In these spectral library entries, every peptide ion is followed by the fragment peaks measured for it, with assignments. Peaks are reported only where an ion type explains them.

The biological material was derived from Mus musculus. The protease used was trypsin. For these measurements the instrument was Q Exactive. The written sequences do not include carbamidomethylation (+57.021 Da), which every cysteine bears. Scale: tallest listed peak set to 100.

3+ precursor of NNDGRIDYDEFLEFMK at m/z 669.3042
m=130.086 h=17 (y1-NH3)
m=136.076 h=55 (Y immonium)
m=147.113 h=36 (y1)
m=212.066 h=15 (b2-NH3)
m=215.139 h=10 (LE-CO internal)
m=243.134 h=32 (LE internal)
m=277.118 h=10 (EF internal)
m=278.153 h=68 (y2)
m=390.202 h=34 (EFL internal)
m=425.221 h=81 (y3)
m=442.238 h=11 (DGRI internal)
m=536.255 h=33 (y4-H2O)
m=554.263 h=56 (y4)
m=667.348 h=100 (y5)
m=768.324 h=35 (b7-NH3)
m=785.356 h=17 (b7)
m=814.417 h=84 (y6)
m=831.896 h=45 (y13++)
m=889.402 h=37 (y14++)
m=1046.419 h=37 (b9-NH3)
m=1058.486 h=14 (y8)
m=1175.462 h=15 (b10-NH3)
Certainty: 99%

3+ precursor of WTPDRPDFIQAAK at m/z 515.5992
m=130.086 h=20 (y1-NH3)
m=147.113 h=27 (y1)
m=159.092 h=35 (W immonium)
m=218.150 h=20 (y2)
m=260.139 h=14 (a2)
m=288.134 h=13 (b2)
m=289.186 h=22 (y3)
m=400.217 h=12 (y4-NH3)
m=417.245 h=12 (y4)
m=523.294 h=15 (y9++)
m=629.333 h=100 (y11++)
m=679.857 h=16 (y12++)
m=851.371 h=7 (b7-NH3)
m=889.481 h=9 (y8)
Certainty: 99%

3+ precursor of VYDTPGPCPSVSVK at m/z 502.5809
m=130.087 h=4 (y1-NH3)
m=133.043 h=5 (C(cam) immonium)
m=136.076 h=48 (Y immonium)
m=147.113 h=7 (y1)
m=235.144 h=31 (a2)
m=333.213 h=16 (y3)
m=353.182 h=15 (TPGP internal)
m=371.193 h=7 (PSVS internal)
m=378.166 h=5 (b3)
m=412.165 h=6 (PGPC internal)
m=432.283 h=7 (y4)
m=437.228 h=16 (y8++)
m=479.214 h=6 (b4)
m=514.264 h=7 (y10++)
m=519.313 h=6 (y5)
m=615.280 h=16 (b6-H2O)
m=616.366 h=100 (y6)
m=633.288 h=16 (b6)
m=930.473 h=6 (y9)
Certainty: 99%